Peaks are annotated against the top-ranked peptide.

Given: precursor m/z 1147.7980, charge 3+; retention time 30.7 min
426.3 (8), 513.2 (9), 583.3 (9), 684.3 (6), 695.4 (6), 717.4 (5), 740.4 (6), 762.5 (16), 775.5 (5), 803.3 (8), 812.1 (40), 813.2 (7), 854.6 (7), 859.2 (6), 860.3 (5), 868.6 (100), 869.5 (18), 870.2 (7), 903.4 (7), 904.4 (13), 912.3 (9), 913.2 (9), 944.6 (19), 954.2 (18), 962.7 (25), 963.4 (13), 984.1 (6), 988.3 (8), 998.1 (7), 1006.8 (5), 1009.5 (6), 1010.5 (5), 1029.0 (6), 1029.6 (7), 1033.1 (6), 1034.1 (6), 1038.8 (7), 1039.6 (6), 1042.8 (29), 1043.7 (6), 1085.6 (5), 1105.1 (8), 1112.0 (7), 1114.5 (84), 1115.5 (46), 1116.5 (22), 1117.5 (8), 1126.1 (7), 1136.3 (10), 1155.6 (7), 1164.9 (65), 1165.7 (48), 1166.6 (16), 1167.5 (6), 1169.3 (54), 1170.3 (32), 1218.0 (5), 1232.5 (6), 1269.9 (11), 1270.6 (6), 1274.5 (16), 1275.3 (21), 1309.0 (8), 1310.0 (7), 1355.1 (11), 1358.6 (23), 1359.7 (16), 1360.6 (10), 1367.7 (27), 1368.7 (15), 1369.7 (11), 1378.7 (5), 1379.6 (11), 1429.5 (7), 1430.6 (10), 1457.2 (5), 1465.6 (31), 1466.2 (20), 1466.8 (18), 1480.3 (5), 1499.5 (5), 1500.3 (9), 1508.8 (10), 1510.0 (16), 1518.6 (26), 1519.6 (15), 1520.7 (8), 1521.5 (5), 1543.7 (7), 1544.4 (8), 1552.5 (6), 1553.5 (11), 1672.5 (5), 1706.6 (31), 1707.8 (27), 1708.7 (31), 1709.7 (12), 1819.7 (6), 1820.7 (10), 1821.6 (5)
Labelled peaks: 426.3 = y3 | 513.2 = y4 | 1358.6 = y11 | 1518.6 = y12 | 1706.6 = y14 | 1819.7 = y15 | 1378.7 = y22^2 | 1009.5 = b8 | 583.3 = b9^2 | 762.5 = b12^2 | 868.6 = b14^2 | 912.3 = b15^2 | 962.7 = b16^2 | 1042.8 = b17^2 | 1169.3 = b19^2 | 1274.5 = b21^2 | 1465.6 = b24^2 | 1508.8 = b25^2 | 1552.5 = b26^2 | 812.1 = b13^2 or y20^3 | 1359.7 = y11 iso1 | 1519.6 = y12 iso1 | 1707.8 = y14 iso1
Proposed peptides:
- VSC(+57.02)HTTC(+57.02)YRPTC(+57.02)VISTC(+57.02)PRPLC(+47.98)C(+57.02)ASSC(+57.02)C(+57.02)	highly likely
Formula: C133H217N43O48S8
Monoisotopic mass: 3440.3627 Da
Mass error: +2.8 ppm
Matched intensity: 35%
Cleavages seen: 14 of 27
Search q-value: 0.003

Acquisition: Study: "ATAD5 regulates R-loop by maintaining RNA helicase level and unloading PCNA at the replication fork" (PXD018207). The sample analysed here came from Homo sapiens. Conditions of this sample: strain: HEK293T; material: nuclear extract; extract: Strep-Tactin pull-down. The protease here was trypsin. The fragmentation method was CID, and the measurements were made on Orbitrap Fusion Lumos. Low-resolution MS/MS; allow 0.5 m/z on fragment masses.